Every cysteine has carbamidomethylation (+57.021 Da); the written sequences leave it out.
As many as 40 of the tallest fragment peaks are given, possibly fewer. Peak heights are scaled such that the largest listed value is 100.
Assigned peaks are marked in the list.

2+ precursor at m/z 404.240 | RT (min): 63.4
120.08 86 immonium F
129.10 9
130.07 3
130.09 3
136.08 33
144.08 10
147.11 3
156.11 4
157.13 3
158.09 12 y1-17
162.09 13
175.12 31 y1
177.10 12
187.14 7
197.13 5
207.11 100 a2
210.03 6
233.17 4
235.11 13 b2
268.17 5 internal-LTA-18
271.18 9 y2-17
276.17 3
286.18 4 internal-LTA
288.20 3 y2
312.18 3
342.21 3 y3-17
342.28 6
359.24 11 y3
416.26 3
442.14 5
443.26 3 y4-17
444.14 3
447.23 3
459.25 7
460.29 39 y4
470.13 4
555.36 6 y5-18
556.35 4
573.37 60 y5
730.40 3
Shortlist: {"SFLTALR": "very high, 98%"}
Mods: none | Elemental formula: C37H62N10O10 | Monoisotopic mass: 806.4650 Da | Bonds covered: 5 of 6 | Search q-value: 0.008 | Order taken from the database: S1-F2

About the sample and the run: The protease used was trypsin. Instrument: Q Exactive; fragmentation: HCD.